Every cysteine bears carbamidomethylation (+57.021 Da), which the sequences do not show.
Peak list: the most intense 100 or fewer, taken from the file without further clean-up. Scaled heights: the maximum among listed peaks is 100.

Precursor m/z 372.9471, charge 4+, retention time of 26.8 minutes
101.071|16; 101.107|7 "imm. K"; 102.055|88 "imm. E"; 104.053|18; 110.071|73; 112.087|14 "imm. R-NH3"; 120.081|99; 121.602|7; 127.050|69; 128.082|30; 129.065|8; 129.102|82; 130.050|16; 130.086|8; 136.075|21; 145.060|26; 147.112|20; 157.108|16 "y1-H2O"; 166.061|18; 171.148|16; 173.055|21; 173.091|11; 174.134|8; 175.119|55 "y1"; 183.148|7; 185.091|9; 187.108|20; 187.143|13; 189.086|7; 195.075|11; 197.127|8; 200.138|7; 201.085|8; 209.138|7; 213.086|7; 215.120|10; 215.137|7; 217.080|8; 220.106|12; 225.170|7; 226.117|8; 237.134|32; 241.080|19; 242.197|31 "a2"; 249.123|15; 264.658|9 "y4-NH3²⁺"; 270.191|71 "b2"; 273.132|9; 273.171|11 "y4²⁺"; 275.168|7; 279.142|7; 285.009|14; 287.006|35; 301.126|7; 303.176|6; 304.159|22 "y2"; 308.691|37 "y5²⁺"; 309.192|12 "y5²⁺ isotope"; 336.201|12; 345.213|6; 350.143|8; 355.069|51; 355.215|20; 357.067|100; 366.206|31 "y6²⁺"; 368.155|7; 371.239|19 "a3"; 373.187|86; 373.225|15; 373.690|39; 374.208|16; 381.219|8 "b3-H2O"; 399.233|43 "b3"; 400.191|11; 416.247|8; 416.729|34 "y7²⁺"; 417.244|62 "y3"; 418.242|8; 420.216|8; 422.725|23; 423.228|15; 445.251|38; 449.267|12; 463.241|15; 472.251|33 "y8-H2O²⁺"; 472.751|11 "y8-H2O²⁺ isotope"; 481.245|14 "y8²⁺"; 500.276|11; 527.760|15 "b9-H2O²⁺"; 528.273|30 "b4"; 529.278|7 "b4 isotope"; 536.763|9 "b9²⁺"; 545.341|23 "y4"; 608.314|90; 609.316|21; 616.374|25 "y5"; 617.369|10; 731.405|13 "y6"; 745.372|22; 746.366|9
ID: RLEEETDAKIER (confident)
Mods: none; Elemental formula: C61H105N19O24; Monoisotopic mass: 1487.7580 Da; Precursor mass error: +0.9 ppm; Intensity explained: 33%; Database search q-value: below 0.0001; Species: Marchantia polymorpha; Precursor neutral mass: 1487.759 Da

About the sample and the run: The sample was sourced from Marchantia polymorpha. Experimental condition: run type: fraction series; material: thallus with rhizoids; pooled conditions: Tak-1, Tak-2, Mpfer-1, Mpmri-1; extract: strong cation exchange fractionation; fraction: SCX fraction 8. Proteins were subjected to digestion with trypsin. Measured on Q Exactive Plus (HCD).